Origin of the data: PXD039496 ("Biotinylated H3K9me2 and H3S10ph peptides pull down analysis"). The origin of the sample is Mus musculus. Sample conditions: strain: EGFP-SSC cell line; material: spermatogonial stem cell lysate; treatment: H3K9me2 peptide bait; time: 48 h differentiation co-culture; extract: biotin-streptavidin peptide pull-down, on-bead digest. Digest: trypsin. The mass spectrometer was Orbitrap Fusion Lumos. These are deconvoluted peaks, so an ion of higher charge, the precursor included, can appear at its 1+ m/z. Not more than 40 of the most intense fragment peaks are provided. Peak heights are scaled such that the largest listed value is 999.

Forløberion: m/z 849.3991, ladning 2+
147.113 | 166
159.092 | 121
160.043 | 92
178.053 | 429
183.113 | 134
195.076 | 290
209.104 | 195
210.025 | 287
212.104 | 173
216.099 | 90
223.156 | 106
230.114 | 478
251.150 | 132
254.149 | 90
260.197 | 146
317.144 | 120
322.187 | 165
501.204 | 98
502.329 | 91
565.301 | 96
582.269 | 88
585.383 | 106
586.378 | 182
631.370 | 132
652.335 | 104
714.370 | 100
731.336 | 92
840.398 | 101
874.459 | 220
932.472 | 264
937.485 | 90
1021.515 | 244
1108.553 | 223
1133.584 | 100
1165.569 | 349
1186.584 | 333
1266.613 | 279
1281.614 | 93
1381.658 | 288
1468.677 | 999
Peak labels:
y1 +K	147.113
y2 +L	260.197
y4 +EL	502.329
y5 +E	631.370
y7 +S(fo)Q	874.459
y8 +F	1021.515
y9 +S	1108.553
y10 +G	1165.569
y11 +T	1266.613
y12 +D	1381.658
y13 +S	1468.677
b2 +TQ	230.114
b3 +S	317.144
b2-18	212.104
prec-18^2	840.398
internal-QS	216.099
Best match: TQSDTGSFS(fo)QEELLK (confidence 0.85)
PTMs: formylation on S9
Matched intensity: 52%
From protein: Ribosomal RNA processing protein 1 homolog B (Rrp1b, Q91YK2)
Species: Mus musculus
Precursor neutral mass: 1696.784 Da